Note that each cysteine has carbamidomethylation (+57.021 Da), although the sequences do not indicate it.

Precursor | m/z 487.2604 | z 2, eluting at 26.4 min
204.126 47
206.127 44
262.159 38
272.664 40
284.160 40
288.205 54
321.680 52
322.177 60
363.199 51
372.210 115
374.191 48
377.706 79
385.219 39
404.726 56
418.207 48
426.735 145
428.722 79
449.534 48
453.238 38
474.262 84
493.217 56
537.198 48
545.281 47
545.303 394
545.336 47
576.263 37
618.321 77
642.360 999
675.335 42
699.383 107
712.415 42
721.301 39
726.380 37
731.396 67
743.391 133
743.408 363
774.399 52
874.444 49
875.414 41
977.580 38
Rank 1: VMTPADALR, probability 0.99
PTMs: none; Chemical formula: C41H72N12O13S; Matched intensity: 58%; Bond coverage: 6 of 8; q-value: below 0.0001; Source protein: Orotidine 5'-phosphate decarboxylase (pyrF, Q57AD4); Species: Brucella abortus; Precursor neutral mass: 972.506 Da; Residues whose order the peaks leave open: D6-A7, L8-R9
Explained peaks: 288.205 (y_2) | 321.680 (y_6²⁺) | 363.199 (y_7-H2O²⁺) | 372.210 (y_7²⁺) | 428.722 (y_8-H2O²⁺) | 474.262 (y_4) | 545.303 (y_5) | 642.360 (y_6) | 726.380 (y_7-NH3) | 743.408 (y_7) | 874.444 (y_8)

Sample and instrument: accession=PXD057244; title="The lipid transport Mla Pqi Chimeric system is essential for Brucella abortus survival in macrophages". The sample was sourced from Brucella abortus. For digestion, trypsin was used. MS instrument: timsTOF Pro.